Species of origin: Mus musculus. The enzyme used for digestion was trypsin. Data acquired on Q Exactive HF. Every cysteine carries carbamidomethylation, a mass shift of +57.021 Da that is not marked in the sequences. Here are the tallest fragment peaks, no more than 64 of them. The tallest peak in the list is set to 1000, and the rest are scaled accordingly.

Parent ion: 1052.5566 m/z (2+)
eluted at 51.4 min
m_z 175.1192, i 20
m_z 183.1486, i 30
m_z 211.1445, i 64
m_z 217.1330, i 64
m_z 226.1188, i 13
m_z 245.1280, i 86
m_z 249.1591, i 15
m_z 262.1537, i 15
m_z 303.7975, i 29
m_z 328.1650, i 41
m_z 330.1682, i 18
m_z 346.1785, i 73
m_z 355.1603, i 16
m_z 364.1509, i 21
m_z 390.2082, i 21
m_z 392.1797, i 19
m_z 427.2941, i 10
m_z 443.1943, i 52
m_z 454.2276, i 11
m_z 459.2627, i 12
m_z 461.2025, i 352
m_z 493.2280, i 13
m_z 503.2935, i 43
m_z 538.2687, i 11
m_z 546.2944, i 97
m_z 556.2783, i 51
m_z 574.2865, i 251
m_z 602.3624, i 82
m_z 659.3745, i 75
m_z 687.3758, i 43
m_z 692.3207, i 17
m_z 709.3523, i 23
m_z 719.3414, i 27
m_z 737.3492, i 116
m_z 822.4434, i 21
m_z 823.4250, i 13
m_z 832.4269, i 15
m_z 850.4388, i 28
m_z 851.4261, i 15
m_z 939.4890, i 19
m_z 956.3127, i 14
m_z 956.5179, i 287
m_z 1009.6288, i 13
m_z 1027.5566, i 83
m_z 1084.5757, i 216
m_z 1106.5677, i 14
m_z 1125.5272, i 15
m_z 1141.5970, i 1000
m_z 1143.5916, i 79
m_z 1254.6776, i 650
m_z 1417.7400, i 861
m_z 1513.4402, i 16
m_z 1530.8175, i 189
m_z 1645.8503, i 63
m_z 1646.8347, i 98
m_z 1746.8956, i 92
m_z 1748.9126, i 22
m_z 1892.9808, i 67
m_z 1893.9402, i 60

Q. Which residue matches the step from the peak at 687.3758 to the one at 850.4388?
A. Spacing 163.0630 -> tyrosine (Y), residue mass 163.0633.

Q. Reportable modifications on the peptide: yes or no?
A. Modifications to report: none.

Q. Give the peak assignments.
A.
m/z 175.1192: y1
m/z 262.1537: y2
m/z 390.2082: y3
m/z 503.2935: y4
m/z 602.3624: y5
m/z 956.5179: y8
m/z 1027.5566: y9
m/z 1084.5757: y10
m/z 1141.5970: y11
m/z 1254.6776: y12
m/z 1417.7400: y13
m/z 1530.8175: y14
m/z 1645.8503: y15
m/z 823.4250: y15 2+
m/z 1746.8956: y16
m/z 1893.9402: y17
m/z 211.1445: b2
m/z 459.2627: b4
m/z 574.2865: b5
m/z 687.3758: b6
m/z 850.4388: b7
m/z 245.1280: y2-NH3
m/z 939.4890: y8-NH3
m/z 556.2783: b5-H2O
m/z 832.4269: b7-H2O
m/z 183.1486: a2
m/z 546.2944: a5
m/z 659.3745: a6
m/z 822.4434: a7
m/z 226.1188: int PQ
m/z 328.1650: int PFT-H2O
m/z 330.1682: int TDI
m/z 346.1785: int PFT
m/z 355.1603: int PQE
m/z 364.1509: int FTD
m/z 392.1797: int DIY
m/z 454.2276: int PQEV
m/z 461.2025: int PFTD
m/z 493.2280: int TDIY
m/z 737.3492: int PFTDIY

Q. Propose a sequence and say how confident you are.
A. IPFTDIYIGGAPQEVLQSR
Confidence in the match: 99%

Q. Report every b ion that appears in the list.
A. b2, b4, b5, b6 and b7.